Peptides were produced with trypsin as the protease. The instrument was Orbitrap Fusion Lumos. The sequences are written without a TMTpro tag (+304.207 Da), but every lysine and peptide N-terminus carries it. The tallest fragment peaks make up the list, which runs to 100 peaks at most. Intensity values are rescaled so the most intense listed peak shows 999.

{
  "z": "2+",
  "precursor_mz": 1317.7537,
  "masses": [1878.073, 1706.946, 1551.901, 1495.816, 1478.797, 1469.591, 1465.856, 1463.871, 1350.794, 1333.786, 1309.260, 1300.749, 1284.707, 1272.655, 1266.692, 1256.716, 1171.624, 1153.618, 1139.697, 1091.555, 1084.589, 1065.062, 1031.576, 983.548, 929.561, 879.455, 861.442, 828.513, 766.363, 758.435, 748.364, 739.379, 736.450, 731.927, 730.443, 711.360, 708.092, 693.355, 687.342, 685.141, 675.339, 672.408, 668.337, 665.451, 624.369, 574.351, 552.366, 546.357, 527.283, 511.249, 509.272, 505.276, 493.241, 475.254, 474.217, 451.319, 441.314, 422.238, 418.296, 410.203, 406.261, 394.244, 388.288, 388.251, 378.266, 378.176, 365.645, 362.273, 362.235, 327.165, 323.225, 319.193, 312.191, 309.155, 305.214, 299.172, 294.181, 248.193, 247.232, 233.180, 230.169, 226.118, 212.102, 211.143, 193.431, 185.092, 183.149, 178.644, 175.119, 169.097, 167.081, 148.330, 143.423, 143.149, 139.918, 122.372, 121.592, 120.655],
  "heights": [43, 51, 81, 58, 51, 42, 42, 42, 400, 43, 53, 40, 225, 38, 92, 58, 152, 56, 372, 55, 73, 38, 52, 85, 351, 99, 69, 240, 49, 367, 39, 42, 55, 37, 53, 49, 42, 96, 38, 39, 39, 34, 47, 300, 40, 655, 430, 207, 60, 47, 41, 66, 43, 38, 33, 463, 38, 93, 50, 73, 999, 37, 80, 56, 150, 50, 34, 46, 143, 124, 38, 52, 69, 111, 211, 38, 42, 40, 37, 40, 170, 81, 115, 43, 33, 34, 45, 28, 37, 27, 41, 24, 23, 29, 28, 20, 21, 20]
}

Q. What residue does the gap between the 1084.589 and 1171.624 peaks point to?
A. The interval measures 87.035 and matches serine (S), residue mass 87.032.

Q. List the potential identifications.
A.
  TPAPSPQTSLPNPITYLTK: 99%

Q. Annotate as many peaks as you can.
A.
451.32  y1
552.37  y2
665.45  y3
828.51  y4
929.56  y5
1139.70  y7
1350.79  y9
1463.87  y10
406.26  b1
574.35  b3
758.44  b5
983.55  b7
1084.59  b8
1171.62  b9
1284.71  b10
1495.82  b12
1153.62  b9-18
1266.69  b10-18
378.27  a1
546.36  a3
730.44  a5
1256.72  a10
167.08  internal-PS-18
169.10  internal-PA
183.15  internal-LP-28
185.09  internal-PS
211.14  internal-LP
212.10  internal-PN
226.12  internal-PQ
294.18  internal-PIT-18
309.16  internal-PNP
312.19  internal-PIT
327.17  internal-PQT
410.20  internal-PSPQ
422.24  internal-LPNP
475.25  internal-PITY
511.25  internal-PSPQT
527.28  internal-PQTSL
305.21  intact tag

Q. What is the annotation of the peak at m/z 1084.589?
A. It is b8 at m/z 1084.589: the first 8 residues (TPAPSPQT), charge 1+.